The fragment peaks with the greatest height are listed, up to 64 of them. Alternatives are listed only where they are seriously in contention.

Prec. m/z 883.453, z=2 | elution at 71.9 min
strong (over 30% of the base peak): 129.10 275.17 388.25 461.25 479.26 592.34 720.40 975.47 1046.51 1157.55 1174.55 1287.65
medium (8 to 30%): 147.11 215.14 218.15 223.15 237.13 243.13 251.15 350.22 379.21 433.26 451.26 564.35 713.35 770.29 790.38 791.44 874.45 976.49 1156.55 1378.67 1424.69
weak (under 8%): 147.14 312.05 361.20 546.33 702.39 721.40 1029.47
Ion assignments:
147.11	y1
218.15	y2
275.17	y3
388.25	y4
790.38	y8
975.47	y10
1046.51	y11
1174.55	y12
1287.65	y13
1424.69	y14
243.13	b2
479.26	b4
592.34	b5
720.40	b6
791.44	b7
1378.67	b13
129.10	y1-H2O
1029.47	y11-NH3
1157.55	y12-NH3
461.25	b4-H2O
702.39	b6-H2O
215.14	a2
451.26	a4
564.35	a5
874.45	parent-H2O²⁺
223.15	int HI-CO
237.13	int VH
251.15	int HI
350.22	int IVH
379.21	int HIQ
Possible identities:
- EIVHIQAGQCGNQIGAK - 0.50
- EIVHLQAGQCGNQIGAK - 0.50
Measured neutral mass: 1764.891 Da

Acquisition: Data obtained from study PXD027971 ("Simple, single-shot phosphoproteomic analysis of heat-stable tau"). Organisms in this study: Macaca mulatta and Rattus norvegicus. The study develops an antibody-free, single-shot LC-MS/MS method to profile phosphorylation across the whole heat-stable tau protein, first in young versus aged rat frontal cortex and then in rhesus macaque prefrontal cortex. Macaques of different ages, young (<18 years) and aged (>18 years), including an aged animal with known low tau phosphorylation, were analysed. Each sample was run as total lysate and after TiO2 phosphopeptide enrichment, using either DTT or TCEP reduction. Conditions of this sample: material: dorsolateral prefrontal cortex; time: 7 years of age; age group: young; extract: heat-stable fraction, total lysate (unenriched). Protease: trypsin. The instrument was Q Exactive.